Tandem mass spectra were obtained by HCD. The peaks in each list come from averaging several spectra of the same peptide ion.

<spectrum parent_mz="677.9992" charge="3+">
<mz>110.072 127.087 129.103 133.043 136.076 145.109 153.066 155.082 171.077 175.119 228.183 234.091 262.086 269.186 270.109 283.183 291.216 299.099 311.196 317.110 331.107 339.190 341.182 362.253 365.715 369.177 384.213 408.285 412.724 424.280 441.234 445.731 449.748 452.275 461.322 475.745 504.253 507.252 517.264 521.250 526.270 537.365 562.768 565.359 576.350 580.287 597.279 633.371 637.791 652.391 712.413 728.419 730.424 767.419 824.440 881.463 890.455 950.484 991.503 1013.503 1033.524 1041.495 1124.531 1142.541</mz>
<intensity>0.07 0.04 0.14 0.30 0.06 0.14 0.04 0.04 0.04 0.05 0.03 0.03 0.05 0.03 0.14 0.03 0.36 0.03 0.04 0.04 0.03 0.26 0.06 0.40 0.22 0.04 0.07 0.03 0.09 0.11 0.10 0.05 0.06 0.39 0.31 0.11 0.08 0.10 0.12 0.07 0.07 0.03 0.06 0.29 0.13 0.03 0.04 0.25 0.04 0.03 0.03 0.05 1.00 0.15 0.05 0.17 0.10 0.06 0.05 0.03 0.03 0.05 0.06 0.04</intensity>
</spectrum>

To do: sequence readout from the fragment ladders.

A precursor at m/z 677.9992 with charge 3+ means a neutral mass of 2030.976 Da.

Starting from water plus a proton (19.018), the y series reads from the C-terminus:
y1 291.216: +272.198 = K(+144.10)
y2 362.253: +71.037 = A
y3 461.322: +99.069 = V
y4 576.350: +115.028 = D
y5 633.371: +57.021 = G
y6 730.424: +97.053 = P
y(n) 890.455: +160.031 = a gap that could be C + G
y(n) 991.503: +101.048 = T
Last y -> MH+ (whole peptide): 1040.48 = residues left unassigned

b series from the N-terminal end, starting value H+ (1.007):
b2 339.190: +338.183 = a gap that could be G + H, after taking off the terminal +144.10
b3 452.275: +113.085 = L/I
b4 565.359: +113.084 = L/I
b5 652.391: +87.032 = S
b6 767.419: +115.028 = D
b7 824.440: +57.021 = G
b8 881.463: +57.023 = G
b(n) 1041.495: +160.032 = a gap that could be C + G
b(n) 1142.541: +101.046 = T

These singly charged ions give only part of the sequence: [gap 338.183]LLSDGG[gap 160.032]T[gap 160.031]PGDVAK(+144.10). I and L are not distinguished.

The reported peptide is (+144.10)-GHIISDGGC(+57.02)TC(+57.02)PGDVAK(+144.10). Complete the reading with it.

(+144.10)-GH weighs 338.182, for the gap of 338.183.
C(+57.02) weighs 160.031, for the gap of 160.032.
C(+57.02) weighs 160.031, for the gap of 160.031.
Total: 2030.976 Da calculated, 2030.976 Da from the precursor.

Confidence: near certain
Marked peaks: 110.072 is imm. H, 127.087 is internal PG-CO, 133.043 is imm. C(cam), 145.109 is whole tag, 155.082 is internal PG, 234.091 is internal C(+57.02)T-CO, 262.086 is internal C(+57.02)T, 270.109 is internal PGD, 283.183 is b4(2+), 291.216 is y1, 311.196 is a2, 317.110 is internal SDGG, 339.190 is b2, 362.253 is y2, 365.715 is y6(2+), 369.177 is internal PGDV, 384.213 is b6(2+), 412.724 is b7(2+), 424.280 is a3, 441.234 is b8(2+), 445.731 is y7(2+), 452.275 is b3, 461.322 is y3, 521.250 is b9(2+), 537.365 is a4, 562.768 is b10-H2O(2+), 565.359 is b4, 576.350 is y4, 633.371 is y5, 652.391 is b5, 712.413 is y6-H2O, 730.424 is y6, 767.419 is b6, 824.440 is b7, 881.463 is b8, 890.455 is y7, 991.503 is y8, 1013.503 is a9, 1041.495 is b9, 1124.531 is b10-H2O, 1142.541 is b10